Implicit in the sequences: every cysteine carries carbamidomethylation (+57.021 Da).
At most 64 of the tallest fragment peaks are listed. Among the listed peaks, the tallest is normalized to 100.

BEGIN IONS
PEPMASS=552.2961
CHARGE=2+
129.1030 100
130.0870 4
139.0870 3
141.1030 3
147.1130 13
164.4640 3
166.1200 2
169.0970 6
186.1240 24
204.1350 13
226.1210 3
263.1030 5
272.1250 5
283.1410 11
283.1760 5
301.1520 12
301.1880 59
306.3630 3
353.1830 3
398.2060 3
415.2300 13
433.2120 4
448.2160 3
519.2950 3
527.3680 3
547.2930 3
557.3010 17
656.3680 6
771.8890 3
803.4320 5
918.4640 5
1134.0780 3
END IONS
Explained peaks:
m/z 129.1030: y1-18
m/z 301.1880: y3
m/z 186.1240: b2
m/z 557.3010: y6
m/z 147.1130: y1
m/z 204.1350: y2
m/z 415.2300: y4
m/z 301.1520: b3
m/z 283.1410: b3-18
m/z 656.3680: y7
m/z 169.0970: b2-17
m/z 918.4640: y9
m/z 263.1030: int(DF)
m/z 803.4320: y8
m/z 283.1760: y3-18
m/z 130.0870: y1-17
m/z 433.2120: int(DFVA)
m/z 398.2060: y4-17
m/z 448.2160: b4
m/z 547.2930: b5
m/z 519.2950: a5
Match: GKDFVAANPGK
Chance of being right: 99%
Modified residues: none | Monoisotopic mass: 1102.5771 Da | Mass error: +0.5 ppm | Cleavages seen: 8 of 10 | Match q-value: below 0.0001 | Protein: Malate dehydrogenase (tca-15, Q7S1D6) | Protein positions: 326-336 | Taxon: Neurospora crassa | Neutral mass: 1102.578 Da | Order not fixed by the main ion series: G1-K2

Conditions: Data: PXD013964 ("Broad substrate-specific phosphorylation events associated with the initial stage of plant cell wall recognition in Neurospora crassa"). The biological material was derived from Neurospora crassa. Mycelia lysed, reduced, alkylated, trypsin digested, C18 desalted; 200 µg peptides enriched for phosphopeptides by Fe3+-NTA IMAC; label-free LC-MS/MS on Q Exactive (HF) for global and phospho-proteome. The sample: strain: FGSC 2489; genotype: wild type; medium: Vogel's salts, pre-grown on 2% sucrose; treatment: cellobiose; dose: 0.5%; time: 2 minute. Protein digestion was performed with trypsin.